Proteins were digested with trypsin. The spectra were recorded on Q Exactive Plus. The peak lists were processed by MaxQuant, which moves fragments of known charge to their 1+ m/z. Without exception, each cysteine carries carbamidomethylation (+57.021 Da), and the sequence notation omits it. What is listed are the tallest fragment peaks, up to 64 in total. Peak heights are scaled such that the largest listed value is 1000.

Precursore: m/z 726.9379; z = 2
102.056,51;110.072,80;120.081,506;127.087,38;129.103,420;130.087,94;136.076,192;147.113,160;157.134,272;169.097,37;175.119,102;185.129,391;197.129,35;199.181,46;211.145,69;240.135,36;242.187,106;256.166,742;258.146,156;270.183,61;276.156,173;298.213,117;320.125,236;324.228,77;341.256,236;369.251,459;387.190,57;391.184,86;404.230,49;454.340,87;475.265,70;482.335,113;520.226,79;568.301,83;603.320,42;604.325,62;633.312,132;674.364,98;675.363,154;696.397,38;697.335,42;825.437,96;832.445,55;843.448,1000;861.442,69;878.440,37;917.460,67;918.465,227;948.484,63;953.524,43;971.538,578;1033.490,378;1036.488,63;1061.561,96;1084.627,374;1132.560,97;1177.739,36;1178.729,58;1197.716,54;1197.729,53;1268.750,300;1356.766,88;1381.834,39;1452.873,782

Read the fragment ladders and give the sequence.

Given a precursor m/z of 726.9379 and a charge of 2+, the neutral mass equals 1451.861 Da.

y-ion ladder, read starting at the C-terminus, from H2O plus a proton (19.018):
y1 147.113: +128.095 = K
y2 276.156: +129.043 = E
y3 391.184: +115.028 = D
y4 520.226: +129.042 = E
y5 633.312: +113.086 = L/I
y7 843.448: +210.136 = a gap (could be L/I + P, in either order)
y8 971.538: +128.090 = K
y9 1084.627: +113.089 = L/I
y10 1197.716: +113.089 = L/I
y11 1268.750: +71.034 = A
y12 1381.834: +113.084 = L/I
Delta (MH+ - last y): 71.03 = A

We read the b series from the N-terminus, starting from a proton (1.007):
b2 185.129: +184.122 = a gap (could be A + L/I, in either order)
b3 256.166: +71.037 = A
b4 369.251: +113.085 = L/I
b5 482.335: +113.084 = L/I

Putting the steps together: ALALLK(210.136 Da)LEDEK. This is not a full sequence. L stands for leucine or isoleucine, which have the same mass.

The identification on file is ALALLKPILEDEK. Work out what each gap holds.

The gap of 210.136 is PI, calculated 210.137.
Whole peptide: calculated 1451.860 Da, measured 1451.861.

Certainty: 99%
Marked peaks: y1 at 147.113, y2 at 276.156, y3 at 391.184, y4 at 520.226, y5 at 633.312, y7 at 843.448, y8 at 971.538, y9 at 1084.627, y10 at 1197.716, y11 at 1268.750, y12 at 1381.834, b2 at 185.129, b3 at 256.166, b4 at 369.251, b5 at 482.335, y1-18 at 129.103, y1-17 at 130.087, y2-18 at 258.146, y7-18 at 825.437, y8-18 at 953.524, a2 at 157.134, a4 at 341.256, a5 at 454.340, prec at 1452.873, int(PI) at 211.145, int(LK) at 242.187, int(LAL) at 298.213, int(PIL) at 324.228, int(PILED) at 568.301, immonium E at 102.056